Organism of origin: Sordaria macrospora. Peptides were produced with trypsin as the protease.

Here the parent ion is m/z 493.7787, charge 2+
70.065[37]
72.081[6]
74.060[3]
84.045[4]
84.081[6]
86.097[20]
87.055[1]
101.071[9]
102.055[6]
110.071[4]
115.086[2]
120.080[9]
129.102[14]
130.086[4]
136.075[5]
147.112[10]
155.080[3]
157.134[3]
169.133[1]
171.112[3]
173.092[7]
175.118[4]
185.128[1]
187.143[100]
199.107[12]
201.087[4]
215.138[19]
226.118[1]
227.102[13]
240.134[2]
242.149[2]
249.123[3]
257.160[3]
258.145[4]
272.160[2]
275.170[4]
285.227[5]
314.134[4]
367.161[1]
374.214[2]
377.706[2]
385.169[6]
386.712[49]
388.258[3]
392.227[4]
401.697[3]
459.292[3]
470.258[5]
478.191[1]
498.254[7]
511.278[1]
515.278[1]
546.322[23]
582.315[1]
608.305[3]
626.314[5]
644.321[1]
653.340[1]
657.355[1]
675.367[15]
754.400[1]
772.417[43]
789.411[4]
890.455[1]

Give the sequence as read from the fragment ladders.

Precursor: m/z 493.7787; charge: 2+; neutral mass: 985.543 Da.

The y-ion series, read from the C-terminus, with a start of 19.018 (water plus a proton):
y1 147.112: +128.094 = K
y2 275.170: +128.058 = Q
y3 388.258: +113.088 = L/I
y4 459.292: +71.034 = A
y5 546.322: +87.030 = S
y6 675.367: +129.045 = E
y7 772.417: +97.050 = P
Taking the last y ion from MH+ leaves 214.13 = a gap, perhaps L/I + T

From these steps alone: <214.13>PESALQK. Read L as L or I.

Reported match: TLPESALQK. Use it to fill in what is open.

214.13 Da is TL, whose residues add up to 214.132.
The whole peptide comes to 985.544 Da, against 985.543 measured.

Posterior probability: 99%
Marked peaks: 70.065 (Imm-P), 74.060 (a1), 84.045 (Imm-E-H2O), 84.081 (Imm-K-NH3), 86.097 (Imm-L/I), 101.071 (Imm-Q), 102.055 (Imm-E), 129.102 (y1-H2O), 130.086 (y1-NH3), 147.112 (y1), 157.134 (internal AL-CO), 185.128 (internal AL), 187.143 (a2), 199.107 (internal PE-CO), 215.138 (b2), 227.102 (internal PE), 242.149 (internal LQ), 257.160 (y2-H2O), 258.145 (y2-NH3), 272.160 (internal SAL), 275.170 (y2), 314.134 (internal PES), 377.706 (y7-H2O++), 385.169 (internal PESA), 386.712 (y7++), 388.258 (y3), 459.292 (y4), 498.254 (internal PESAL), 546.322 (y5), 626.314 (internal PESALQ), 657.355 (y6-H2O), 675.367 (y6), 754.400 (y7-H2O), 772.417 (y7)